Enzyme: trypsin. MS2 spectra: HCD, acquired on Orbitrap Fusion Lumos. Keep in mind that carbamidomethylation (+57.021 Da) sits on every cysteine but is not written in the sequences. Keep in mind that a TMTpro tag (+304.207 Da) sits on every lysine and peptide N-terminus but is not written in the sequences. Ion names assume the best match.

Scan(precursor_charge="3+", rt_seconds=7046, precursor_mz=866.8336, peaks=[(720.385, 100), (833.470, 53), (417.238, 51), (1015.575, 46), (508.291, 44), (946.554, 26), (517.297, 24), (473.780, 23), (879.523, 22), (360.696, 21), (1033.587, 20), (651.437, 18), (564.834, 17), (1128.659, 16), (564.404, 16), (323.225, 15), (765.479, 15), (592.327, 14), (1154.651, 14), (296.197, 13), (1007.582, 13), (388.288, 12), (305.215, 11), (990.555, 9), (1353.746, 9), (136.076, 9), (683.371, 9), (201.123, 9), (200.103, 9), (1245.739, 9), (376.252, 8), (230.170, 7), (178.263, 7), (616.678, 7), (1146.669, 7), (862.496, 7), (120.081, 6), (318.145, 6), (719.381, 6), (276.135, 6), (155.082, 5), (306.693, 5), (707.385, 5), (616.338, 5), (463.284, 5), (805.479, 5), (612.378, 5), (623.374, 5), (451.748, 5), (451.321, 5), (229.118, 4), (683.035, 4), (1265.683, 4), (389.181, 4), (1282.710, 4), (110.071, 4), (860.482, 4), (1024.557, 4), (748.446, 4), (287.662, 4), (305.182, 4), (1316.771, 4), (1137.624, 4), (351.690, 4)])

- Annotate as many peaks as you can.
  564.40: y2, 651.44: y3, 765.48: y4, 879.52: y5, 1007.58: y6, 1154.65: y7, 1282.71: y8, 1353.75: y9, 376.25: b1, 463.28: b2, 592.33: b3, 720.39: b4, 833.47: b5, 946.55: b6, 1033.59: b7, 1146.67: b8, 1245.74: b9, 1316.77: b10, 748.45: y4-NH3, 862.50: y5-NH3, 990.56: y6-NH3, 1137.62: y7-NH3, 1265.68: y8-NH3, 1015.58: b7-H2O, 1128.66: b8-H2O, 805.48: a5, 200.10: internal-AQ, 201.12: internal-LS, 276.14: internal-QF, 120.08: imm(F), 305.22: whole tag

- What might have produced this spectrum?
  ASEQILSLVAQFQNNSKL [99%]

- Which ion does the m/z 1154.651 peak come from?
  m/z 1154.651 is identified as y7, representing the last 7 residues (FQNNSKL), charge 1+.

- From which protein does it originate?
  Malonyl-CoA decarboxylase, mitochondrial (Mlycd, Q99J39), residues 475 to 492.

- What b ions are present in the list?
  b1, b2, b3, b4, b5, b6, b7, b8, b9 and b10.